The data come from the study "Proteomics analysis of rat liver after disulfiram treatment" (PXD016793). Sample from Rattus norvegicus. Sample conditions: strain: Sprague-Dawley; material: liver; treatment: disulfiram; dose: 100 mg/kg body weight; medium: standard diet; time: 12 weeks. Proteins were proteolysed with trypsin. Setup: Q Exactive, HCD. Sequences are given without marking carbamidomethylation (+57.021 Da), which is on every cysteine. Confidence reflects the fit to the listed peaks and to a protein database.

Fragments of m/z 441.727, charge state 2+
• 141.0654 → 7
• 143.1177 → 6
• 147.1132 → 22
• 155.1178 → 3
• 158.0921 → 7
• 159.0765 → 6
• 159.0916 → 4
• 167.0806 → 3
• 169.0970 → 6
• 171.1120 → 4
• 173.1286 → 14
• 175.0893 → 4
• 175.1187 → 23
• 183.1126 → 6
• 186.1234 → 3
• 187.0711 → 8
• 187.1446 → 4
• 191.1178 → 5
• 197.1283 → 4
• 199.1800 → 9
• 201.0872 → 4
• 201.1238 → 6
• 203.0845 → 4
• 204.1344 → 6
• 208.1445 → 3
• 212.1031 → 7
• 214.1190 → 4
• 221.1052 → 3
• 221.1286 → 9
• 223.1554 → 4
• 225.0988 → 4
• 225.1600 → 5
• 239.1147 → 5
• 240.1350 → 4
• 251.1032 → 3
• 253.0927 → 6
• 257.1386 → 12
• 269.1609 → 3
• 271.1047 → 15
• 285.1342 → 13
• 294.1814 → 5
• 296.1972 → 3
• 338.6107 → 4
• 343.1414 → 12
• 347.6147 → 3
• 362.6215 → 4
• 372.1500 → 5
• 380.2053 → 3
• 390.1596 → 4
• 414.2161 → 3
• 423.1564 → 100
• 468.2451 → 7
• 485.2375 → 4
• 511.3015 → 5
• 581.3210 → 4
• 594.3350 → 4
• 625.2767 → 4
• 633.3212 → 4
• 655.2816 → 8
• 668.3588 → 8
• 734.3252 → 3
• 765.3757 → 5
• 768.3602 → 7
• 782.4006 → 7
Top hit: HFILTHD [65%]
Precursor neutral mass: 881.439 Da
Marked peaks:
  253.0927 y2-H2O
  257.1386 a2
  271.1047 y2
  285.1342 b2
  372.1500 y3
  380.2053 b3-H2O
  485.2375 y4
  511.3015 b4
  594.3350 b5-H2O